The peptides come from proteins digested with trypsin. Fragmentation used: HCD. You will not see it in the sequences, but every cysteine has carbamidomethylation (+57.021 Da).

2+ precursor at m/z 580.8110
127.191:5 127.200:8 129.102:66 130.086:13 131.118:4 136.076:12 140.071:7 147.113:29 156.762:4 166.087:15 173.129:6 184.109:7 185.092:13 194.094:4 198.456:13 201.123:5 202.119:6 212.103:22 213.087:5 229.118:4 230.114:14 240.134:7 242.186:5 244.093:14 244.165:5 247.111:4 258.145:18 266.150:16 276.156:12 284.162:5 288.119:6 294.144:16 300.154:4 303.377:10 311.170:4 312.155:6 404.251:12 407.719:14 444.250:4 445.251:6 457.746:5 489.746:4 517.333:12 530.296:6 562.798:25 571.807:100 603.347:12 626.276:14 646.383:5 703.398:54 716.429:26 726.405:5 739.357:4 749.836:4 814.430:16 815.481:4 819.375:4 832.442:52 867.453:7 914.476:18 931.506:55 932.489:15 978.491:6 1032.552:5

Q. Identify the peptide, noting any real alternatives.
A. QTVEGELKEK (0.99)

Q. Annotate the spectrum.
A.
| m/z | ion |
|---|---|
| 129.102 | y1-H2O |
| 130.086 | y1-NH3 |
| 147.113 | y1 |
| 173.129 | TV-CO internal |
| 201.123 | TV internal |
| 202.119 | a2 |
| 212.103 | b2-H2O |
| 213.087 | b2-NH3 |
| 229.118 | VE internal |
| 230.114 | b2 |
| 242.186 | LK internal |
| 258.145 | y2-H2O |
| 276.156 | y2 |
| 300.154 | GEL internal |
| 311.170 | b3-H2O |
| 312.155 | b3-NH3 |
| 404.251 | y3 |
| 407.719 | y7-H2O++ |
| 457.746 | y8-NH3++ |
| 517.333 | y4 |
| 571.807 | prec-H2O++ |
| 626.276 | b6-H2O |
| 646.383 | y5 |
| 703.398 | y6 |
| 739.357 | b7-H2O |
| 814.430 | y7-H2O |
| 832.442 | y7 |
| 867.453 | b8-H2O |
| 914.476 | y8-NH3 |
| 931.506 | y8 |
| 1032.552 | y9 |

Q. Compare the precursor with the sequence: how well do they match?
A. Since the calculated m/z is 580.8115, the error works out to -0.9 ppm.

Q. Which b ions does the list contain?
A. b2.

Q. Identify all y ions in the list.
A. y1, y2, y3, y4, y5, y6, y7, y8 and y9.

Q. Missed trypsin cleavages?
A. Missed cleavage count: 1; located after K8.